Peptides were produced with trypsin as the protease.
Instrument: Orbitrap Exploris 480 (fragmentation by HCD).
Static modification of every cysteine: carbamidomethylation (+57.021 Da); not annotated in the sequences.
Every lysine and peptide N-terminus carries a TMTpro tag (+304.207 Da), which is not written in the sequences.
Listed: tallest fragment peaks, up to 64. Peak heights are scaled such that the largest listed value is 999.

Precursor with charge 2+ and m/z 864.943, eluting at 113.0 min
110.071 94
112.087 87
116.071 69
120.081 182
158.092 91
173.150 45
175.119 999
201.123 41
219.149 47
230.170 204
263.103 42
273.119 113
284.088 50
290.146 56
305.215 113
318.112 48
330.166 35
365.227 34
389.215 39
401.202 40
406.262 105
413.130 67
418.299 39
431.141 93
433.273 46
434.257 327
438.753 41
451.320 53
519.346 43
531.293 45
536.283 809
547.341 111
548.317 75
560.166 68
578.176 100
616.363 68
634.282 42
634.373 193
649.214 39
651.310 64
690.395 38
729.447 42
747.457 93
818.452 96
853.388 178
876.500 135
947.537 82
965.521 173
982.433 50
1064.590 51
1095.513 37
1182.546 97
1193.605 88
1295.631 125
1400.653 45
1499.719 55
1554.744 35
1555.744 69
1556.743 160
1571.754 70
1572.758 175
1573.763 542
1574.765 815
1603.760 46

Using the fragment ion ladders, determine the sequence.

The neutral mass of the precursor (m/z 864.943, 2+) is 1727.871 Da.

y-ion series, C-terminus onward, starting at 19.018 (water plus a proton):
y1 175.119: +156.101 = R
y2 290.146: +115.027 = D
y3 389.215: +99.069 = V
y4 536.283: +147.068 = F
y5 651.310: +115.027 = D
y7 853.388: +202.078 = tentatively A + M, or D + S, or T + T, order unknown
y8 982.433: +129.045 = E
y9 1095.513: +113.080 = L/I
y10 1182.546: +87.033 = S
y11 1295.631: +113.085 = L/I
Between the last y ion and the whole peptide (MH+): 433.25 = E with the terminal +304.21

Take a proton (1.007) as the start and read the b series from the N-terminus:
b1 434.257: +433.250 = E with the terminal +304.21
b2 547.341: +113.084 = L/I
b3 634.373: +87.032 = S
b4 747.457: +113.084 = L/I
b5 876.500: +129.043 = E
b6 947.537: +71.037 = A
b8 1193.605: +246.068 = tentatively D + M, order unknown

b 947.537 plus y 651.310 differs from the neutral mass plus two protons by 131.04 = M

EISIEAMDFVDR, calculated mass 1727.872 Da, is the peptide that was matched. Telling L from I takes more than these masses.

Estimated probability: 0.99
Interpreted peaks: y1 175.119, y4 536.283, b1 434.257, b3 634.373, F immonium 120.081, y7 853.388, b5 876.500, y11 1295.631, cleaved tag 305.215, y2-NH3 273.119, b2 547.341, a1 406.262, y10 1182.546, b4 747.457, y1-NH3 158.092, b8 1193.605, R-NH3 immonium 112.087, b6 947.537, b3-H2O 616.363, y5 651.310, y2 290.146, y8 982.433, int. AMD 318.112, a2 519.346, int. DF 263.103, y5-NH3 634.282, b4-H2O 729.447, int. IS 201.123, int. SIEA 401.202, y3 389.215, y9 1095.513, int. SIE 330.166